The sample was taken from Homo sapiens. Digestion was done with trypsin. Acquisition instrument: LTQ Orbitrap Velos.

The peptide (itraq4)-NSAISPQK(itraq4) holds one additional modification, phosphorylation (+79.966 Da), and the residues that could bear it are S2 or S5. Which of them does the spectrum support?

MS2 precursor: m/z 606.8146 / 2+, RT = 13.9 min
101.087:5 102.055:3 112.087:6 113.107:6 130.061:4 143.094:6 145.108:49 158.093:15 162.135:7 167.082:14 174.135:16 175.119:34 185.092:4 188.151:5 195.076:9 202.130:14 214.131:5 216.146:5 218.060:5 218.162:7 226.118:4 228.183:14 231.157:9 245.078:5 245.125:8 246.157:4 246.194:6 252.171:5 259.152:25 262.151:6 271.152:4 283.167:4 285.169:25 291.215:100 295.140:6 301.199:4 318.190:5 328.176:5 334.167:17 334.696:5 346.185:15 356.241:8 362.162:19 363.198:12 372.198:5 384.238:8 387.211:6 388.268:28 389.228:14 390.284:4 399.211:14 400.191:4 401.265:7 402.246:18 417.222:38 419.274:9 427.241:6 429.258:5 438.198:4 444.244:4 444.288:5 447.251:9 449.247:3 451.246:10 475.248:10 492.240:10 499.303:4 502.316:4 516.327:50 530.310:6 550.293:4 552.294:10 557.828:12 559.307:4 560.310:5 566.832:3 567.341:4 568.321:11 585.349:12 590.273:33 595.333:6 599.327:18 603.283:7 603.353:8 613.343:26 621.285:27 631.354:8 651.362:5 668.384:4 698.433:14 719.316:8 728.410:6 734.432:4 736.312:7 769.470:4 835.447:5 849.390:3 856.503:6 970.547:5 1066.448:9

The modification resides on S5; written in full, (itraq4)-NSAIS(ph)PQK(itraq4). Looking at b2 at 346.185, b3 at 417.222 and b4 at 530.310, the match is with S5, not with S2.

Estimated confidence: 99%
Fragment ions: 145.108 -> intact tag | 231.157 -> a1 | 259.152 -> b1 | 291.215 -> y1 | 318.190 -> a2 | 328.176 -> b2-H2O | 346.185 -> b2 | 389.228 -> a3 | 399.211 -> b3-H2O | 400.191 -> b3-NH3 | 401.265 -> y2-H2O | 402.246 -> y2-NH3 | 417.222 -> b3 | 419.274 -> y2 | 499.303 -> y3-NH3 | 516.327 -> y3 | 530.310 -> b4 | 557.828 -> precursor-H3PO4^2+ | 585.349 -> y4-H3PO4 | 599.327 -> b5-H3PO4 | 698.433 -> y5-H3PO4 | 769.470 -> y6-H3PO4 | 856.503 -> y7-H3PO4